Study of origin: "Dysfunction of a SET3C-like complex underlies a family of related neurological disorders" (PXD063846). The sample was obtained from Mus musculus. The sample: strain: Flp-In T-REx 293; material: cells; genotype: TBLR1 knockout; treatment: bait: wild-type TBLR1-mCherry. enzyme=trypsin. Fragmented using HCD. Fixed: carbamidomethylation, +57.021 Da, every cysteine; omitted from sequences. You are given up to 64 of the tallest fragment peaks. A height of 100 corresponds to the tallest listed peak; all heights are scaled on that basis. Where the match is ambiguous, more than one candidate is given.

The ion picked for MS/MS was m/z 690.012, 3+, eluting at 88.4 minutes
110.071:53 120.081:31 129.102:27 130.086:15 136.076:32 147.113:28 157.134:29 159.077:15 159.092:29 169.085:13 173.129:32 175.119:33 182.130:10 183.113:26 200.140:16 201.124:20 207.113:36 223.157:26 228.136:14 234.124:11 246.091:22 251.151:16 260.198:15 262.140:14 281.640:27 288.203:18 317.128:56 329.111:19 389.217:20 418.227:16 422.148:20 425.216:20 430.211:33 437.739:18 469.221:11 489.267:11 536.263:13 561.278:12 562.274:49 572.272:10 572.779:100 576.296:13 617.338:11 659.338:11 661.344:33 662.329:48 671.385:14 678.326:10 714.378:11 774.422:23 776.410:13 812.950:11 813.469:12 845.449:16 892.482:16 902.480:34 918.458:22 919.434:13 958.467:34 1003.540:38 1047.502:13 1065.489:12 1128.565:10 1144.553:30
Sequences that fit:
- [Delta:H(2)C(2)]-CVHIWNTQTGALVHSYR (prob. 70%)
Neutral mass: 2067.014 Da
Assignments:
H immonium: 110.07
y4: 562.27
y9: 1003.54
y8: 902.48
y1: 175.12
y5: 661.34
Y immonium: 136.08
W immonium: 159.09
y4++: 281.64
y6: 774.42
y3: 425.22
y7: 845.45
b4: 536.26
b7-H2O: 919.43
b8-H2O: 1047.50
b8: 1065.49
b7++: 469.22